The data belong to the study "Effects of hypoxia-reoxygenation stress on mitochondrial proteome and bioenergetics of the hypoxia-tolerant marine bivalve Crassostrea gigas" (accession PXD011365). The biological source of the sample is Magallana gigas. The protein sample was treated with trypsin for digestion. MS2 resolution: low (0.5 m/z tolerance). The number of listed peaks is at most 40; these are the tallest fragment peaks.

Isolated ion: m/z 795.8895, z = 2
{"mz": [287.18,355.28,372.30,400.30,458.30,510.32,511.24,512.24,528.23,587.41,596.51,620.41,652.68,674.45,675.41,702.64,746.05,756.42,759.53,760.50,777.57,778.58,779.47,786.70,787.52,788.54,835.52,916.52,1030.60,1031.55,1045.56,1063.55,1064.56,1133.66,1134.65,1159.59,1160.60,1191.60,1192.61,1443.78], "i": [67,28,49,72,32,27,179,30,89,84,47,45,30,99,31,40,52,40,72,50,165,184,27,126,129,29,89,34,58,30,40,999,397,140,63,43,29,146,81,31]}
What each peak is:
ion	m/z
b3	287.18
a4	372.30
b4	400.30
b5-H2O	510.32
b5-NH3	511.24
b5-NH3 isotope	512.24
b5	528.23
y11-H2O^2+	587.41
y11^2+	596.51
y5	620.41
b7	756.42
y7	778.58
y7 isotope	779.47
p-H2O^2+	786.70
y8	835.52
y10-H2O	1045.56
y10	1063.55
y10 isotope	1064.56
y11	1191.60
y11 isotope	1192.61
Match: DGNIQPMGGTGFLQR
Estimated confidence: 0.90
Alternative assignments: nothing close
Modifications: none
Molecular formula: C67H107N21O22S
Precursor mass error: +1.5 ppm
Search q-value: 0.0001
Measured neutral mass: 1589.764 Da